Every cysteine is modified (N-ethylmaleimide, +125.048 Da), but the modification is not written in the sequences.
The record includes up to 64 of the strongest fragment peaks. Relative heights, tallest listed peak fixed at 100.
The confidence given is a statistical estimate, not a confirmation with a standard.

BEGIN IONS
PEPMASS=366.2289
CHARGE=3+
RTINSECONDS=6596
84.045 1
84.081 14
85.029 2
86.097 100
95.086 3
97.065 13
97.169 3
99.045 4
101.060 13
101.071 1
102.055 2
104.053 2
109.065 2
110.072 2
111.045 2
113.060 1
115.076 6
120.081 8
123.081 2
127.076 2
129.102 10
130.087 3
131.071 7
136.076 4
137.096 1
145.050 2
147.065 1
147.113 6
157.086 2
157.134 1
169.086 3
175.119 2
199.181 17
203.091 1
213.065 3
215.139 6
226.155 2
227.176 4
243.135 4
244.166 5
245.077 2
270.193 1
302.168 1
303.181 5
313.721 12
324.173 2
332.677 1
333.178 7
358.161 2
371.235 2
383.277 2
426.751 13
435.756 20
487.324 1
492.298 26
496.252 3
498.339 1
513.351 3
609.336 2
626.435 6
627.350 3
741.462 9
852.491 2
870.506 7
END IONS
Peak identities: 84.05 is imm(E-H2O), 84.08 is imm(K-NH3), 86.10 is imm(L/I), 102.06 is imm(E), 129.10 is y1-H2O, 130.09 is y1-NH3, 147.11 is y1, 199.18 is a2, 215.14 is IE-CO internal, 226.16 is y2-H2O, 227.18 is b2, 243.14 is IE internal, 244.17 is y2, 245.08 is ED internal, 270.19 is IR internal, 313.72 is y5 2+, 358.16 is IED internal, 371.24 is y6 2+, 383.28 is IRL internal, 426.75 is y7-H2O 2+, 435.76 is y7 2+, 492.30 is y8 2+, 513.35 is y4, 626.44 is y5, 741.46 is y6, 852.49 is y7-H2O, 870.51 is y7
Proposed peptide: IIEDIRLPK (confident)
Modifications: none; Elemental formula: C50H89N13O14; Explained intensity: 70%; Backbone bonds with an ion: 7 of 8; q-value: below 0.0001; Protein match: FLICE-associated huge protein, isoform A (FLASH, Q7K0L8); Protein positions: 570-578; Protein's organism: Drosophila melanogaster

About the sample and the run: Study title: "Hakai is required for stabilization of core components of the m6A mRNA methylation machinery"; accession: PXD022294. Organism of origin: Drosophila melanogaster. Experimental condition: strain: S2R+; material: cells; genotype: control knockdown (lacZ dsRNA). Protease used: trypsin. MS2 spectra: HCD, acquired on Q Exactive Plus.